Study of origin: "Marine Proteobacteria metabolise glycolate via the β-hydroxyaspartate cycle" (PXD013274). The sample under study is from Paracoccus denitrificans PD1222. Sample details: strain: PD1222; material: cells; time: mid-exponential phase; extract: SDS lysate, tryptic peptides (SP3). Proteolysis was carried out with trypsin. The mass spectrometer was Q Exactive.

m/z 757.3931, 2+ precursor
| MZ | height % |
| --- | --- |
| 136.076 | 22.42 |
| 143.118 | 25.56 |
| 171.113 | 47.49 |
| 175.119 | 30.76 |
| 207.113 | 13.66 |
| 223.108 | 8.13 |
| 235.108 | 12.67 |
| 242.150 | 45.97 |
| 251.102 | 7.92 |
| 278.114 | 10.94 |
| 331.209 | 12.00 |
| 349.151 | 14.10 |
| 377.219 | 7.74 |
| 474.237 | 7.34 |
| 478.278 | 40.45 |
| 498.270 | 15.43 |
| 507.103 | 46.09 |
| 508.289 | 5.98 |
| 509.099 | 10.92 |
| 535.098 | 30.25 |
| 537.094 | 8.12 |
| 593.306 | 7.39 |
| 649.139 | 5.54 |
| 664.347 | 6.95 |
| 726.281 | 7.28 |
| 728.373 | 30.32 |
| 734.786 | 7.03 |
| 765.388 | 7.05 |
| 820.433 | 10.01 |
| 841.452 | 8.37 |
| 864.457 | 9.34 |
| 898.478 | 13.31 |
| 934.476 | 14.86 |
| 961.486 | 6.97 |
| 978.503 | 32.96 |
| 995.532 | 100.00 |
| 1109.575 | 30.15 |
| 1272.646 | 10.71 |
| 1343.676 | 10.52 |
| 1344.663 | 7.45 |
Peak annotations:
- 175.119: y1 +R
- 508.289: y4 +GLY
- 728.373: y6 +GY
- 841.452: y7 +I
- 898.478: y8 +G
- 995.532: y9 +P
- 498.270: y9²⁺
- 1109.575: y10 +N
- 1272.646: y11 +Y
- 1343.676: y12 +A
- 171.113: b2 +AV
- 242.150: b3 +A
- 978.503: y9-NH3
- 143.118: a2
- 207.113: internal-AY-CO
- 235.108: internal-AY
- 278.114: internal-YN
- 349.151: internal-AYN
- 136.076: immonium Y
Possible identities:
1) AVAYNPGIGYGLYR (99%)
Chemical formula: C71H104N18O19
Monoisotopic mass: 1512.7725 Da
Error: -0.6 ppm
Share of listed intensity explained: 64%
Backbone bonds with an ion: 9 of 13
Protein: Isoleucine--tRNA ligase (ileS, A1B835)
Residues: 270-283